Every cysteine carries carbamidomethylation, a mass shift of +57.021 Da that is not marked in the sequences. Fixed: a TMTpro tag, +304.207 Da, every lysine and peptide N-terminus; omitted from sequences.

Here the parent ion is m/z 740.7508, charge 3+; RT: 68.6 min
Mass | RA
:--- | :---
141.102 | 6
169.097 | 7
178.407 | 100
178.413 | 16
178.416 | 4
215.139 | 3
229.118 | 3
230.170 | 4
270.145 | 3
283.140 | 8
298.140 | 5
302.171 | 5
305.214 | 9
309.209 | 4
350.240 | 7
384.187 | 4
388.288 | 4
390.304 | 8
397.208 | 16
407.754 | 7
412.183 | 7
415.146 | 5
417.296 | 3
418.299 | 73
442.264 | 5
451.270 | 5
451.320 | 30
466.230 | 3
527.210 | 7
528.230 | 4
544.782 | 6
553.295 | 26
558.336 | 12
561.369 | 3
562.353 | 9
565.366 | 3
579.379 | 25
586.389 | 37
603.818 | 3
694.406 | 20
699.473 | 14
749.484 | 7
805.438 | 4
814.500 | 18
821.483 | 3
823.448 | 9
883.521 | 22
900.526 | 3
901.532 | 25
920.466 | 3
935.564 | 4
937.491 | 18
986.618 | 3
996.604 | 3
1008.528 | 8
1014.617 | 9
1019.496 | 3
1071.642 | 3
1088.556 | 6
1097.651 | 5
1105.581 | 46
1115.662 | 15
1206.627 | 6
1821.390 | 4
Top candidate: IPALDSLTPANEDQK
Estimated probability: 0.99
PTMs: only the fixed ones
Chemical formula: C85[13C]14H164N20[15N]4O32
Theoretical neutral mass: 2219.2295 Da
Share of listed intensity explained: 71%
Source protein: 60 kDa heat shock protein, mitochondrial (HSPD1, P10809)
Protein's organism: Homo sapiens
Residues whose order the peaks leave open: P2-A3
Fragment matches: {"b1": 418.299, "y7": 1105.581, "b3": 586.389, "y1": 451.320, "y7^2": 553.295, "b6": 901.532, "y2": 579.379, "b6-H2O": 883.521, "y3": 694.406, "y5": 937.491, "b5": 814.500, "int(PALD)": 397.208, "b8": 1115.662, "b4": 699.473, "b7": 1014.617, "y2-NH3": 562.353, "cleaved tag": 305.214, "y4": 823.448, "y6": 1008.528, "int(PAN)": 283.140, "a1": 390.304, "int(PA)": 169.097, "int(PANED)": 527.210, "int(PANE)": 412.183, "y7-NH3^2": 544.782, "int(PA-CO)": 141.102, "y8": 1206.627, "y7-NH3": 1088.556, "int(SLT)": 302.171, "b8-H2O": 1097.651, "int(TPAN)": 384.187, "y4-H2O": 805.438, "int(LD)": 229.118, "b7-H2O": 996.604, "int(TPA)": 270.145, "y5-NH3": 920.466, "y8^2": 603.818, "y2-H2O": 561.369, "int(LT)": 215.139, "a7": 986.618}

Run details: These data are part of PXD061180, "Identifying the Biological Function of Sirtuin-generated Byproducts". The origin of the sample is Homo sapiens. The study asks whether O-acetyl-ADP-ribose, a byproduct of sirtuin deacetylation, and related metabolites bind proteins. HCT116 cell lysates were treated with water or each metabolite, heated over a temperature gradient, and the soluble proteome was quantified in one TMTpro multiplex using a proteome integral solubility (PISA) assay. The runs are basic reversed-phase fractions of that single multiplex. Experimental condition: strain: HCT116; material: cell lysate; extract: soluble fraction after 48-58 °C heat gradient; multiplexed treatments: water control, O-acetyl-ADP-ribose, ADP-ribose, nicotinamide, NAD, AMP (1 mM each). Proteolytic enzyme: trypsin. Fragmentation was carried out by HCD, with Orbitrap Fusion Lumos as the instrument.